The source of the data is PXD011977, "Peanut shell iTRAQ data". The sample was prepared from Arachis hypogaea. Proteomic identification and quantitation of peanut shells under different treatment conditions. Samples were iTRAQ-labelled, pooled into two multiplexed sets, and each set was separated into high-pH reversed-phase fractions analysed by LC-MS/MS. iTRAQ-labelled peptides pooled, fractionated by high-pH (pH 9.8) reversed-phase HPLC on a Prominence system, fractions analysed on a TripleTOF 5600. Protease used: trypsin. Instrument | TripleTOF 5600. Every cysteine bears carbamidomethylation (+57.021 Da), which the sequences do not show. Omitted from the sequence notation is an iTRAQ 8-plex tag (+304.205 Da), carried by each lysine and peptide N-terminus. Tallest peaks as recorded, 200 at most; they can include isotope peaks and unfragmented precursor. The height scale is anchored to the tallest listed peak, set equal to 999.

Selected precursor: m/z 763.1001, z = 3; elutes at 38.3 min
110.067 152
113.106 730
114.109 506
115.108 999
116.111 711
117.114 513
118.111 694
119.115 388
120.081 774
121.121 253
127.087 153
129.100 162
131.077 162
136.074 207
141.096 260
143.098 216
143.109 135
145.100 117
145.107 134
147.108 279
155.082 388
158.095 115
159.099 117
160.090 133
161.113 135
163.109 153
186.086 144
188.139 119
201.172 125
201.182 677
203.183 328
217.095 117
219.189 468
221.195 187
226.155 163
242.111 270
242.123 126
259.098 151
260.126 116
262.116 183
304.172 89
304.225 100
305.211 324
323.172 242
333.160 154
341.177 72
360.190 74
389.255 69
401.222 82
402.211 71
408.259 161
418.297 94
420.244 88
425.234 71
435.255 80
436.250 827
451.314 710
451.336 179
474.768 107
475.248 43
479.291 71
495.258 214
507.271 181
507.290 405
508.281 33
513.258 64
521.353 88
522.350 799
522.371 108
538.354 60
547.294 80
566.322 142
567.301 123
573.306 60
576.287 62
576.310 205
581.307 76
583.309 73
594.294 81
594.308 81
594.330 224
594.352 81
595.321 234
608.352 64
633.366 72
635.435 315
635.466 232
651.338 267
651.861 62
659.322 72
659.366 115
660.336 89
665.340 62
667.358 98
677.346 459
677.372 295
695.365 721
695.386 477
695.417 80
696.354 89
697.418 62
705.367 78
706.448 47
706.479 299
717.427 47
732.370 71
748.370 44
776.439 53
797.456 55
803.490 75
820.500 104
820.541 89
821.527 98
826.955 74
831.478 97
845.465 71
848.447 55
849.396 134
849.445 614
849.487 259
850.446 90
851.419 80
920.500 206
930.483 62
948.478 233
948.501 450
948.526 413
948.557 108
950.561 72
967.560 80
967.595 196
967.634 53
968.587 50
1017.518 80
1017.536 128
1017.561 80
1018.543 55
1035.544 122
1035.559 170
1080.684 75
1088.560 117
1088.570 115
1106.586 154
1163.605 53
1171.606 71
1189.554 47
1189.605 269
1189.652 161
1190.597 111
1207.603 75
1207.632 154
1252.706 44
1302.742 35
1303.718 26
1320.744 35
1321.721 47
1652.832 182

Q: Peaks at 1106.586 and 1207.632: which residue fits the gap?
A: Measured gap 101.046 versus residue mass 101.048: a match to threonine (T).

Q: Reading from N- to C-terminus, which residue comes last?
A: K, lysine.

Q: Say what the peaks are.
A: 451.314 y1 +K; 522.350 y2 +A; 635.435 y3 +L; 706.479 y4 +A; 967.595 y6 +FN; 1080.684 y7 +L; 436.250 b1 +M; 507.290 b2 +A; 594.330 b3 +S; 695.365 b4 +T; 849.445 b6 +PG; 948.501 b7 +V; 1035.544 b8 +S; 1106.586 b9 +A; 1207.632 b10 +T; 1652.832 b14; 803.490 y5-NH3; 950.561 y6-NH3; 576.310 b3-H2O; 677.372 b4-H2O; 930.483 b7-H2O; 1017.536 b8-H2O; 1088.570 b9-H2O; 1189.605 b10-H2O; 408.259 a1; 479.291 a2; 566.322 a3; 242.111 internal AST-H2O; 260.126 internal AST; 305.211 whole tag; 113.106 tag reporter; 114.109 tag reporter; 115.108 tag reporter; 116.111 tag reporter; 117.114 tag reporter; 118.111 tag reporter; 119.115 tag reporter; 121.121 tag reporter; 850.446 b6 isotope; 1018.543 b8-H2O isotope

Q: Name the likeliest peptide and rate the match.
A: MASTPGVSATLFNALAK
Confidence in the match: 99%

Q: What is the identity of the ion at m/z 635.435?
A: m/z 635.435 = y3; the last 3 residues (LAK), charge 1+.

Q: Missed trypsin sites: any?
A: Missed sites: 0.